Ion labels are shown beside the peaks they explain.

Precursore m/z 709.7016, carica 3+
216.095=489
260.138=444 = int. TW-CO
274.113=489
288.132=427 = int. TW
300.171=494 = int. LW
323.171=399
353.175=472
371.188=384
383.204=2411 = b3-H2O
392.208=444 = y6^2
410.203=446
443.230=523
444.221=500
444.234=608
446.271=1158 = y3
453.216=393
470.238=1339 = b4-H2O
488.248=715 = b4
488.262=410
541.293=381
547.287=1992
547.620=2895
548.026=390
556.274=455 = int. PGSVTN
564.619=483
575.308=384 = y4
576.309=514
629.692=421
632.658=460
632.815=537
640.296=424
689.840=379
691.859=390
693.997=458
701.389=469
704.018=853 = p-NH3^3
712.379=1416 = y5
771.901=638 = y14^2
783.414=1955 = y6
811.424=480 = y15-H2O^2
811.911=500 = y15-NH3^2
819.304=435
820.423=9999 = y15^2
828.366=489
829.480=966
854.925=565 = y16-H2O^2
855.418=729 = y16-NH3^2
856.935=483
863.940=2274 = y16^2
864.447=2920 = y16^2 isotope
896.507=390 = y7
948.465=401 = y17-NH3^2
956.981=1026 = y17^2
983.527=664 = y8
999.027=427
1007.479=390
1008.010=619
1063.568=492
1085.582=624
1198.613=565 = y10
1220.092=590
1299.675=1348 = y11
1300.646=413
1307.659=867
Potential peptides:
* LTWSPGSVTNTSLAHELWK, firm
Intensity explained: 61%; Bond coverage: 12 of 18; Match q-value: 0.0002; Source protein: Trinucleotide repeat-containing gene 6A protein (TNRC6A, Q8NDV7); Location: 1701-1719; Protein's organism: Homo sapiens

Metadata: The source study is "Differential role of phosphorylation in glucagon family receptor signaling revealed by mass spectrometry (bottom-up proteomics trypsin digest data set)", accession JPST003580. The biological material was derived from Homo sapiens. Conditions of this sample: strain: FreeStyle 293-F; material: cells; treatment: biotinylated GCGR agonist; dose: 1 µM; time: 10 min. Peptides were produced with trypsin as the protease.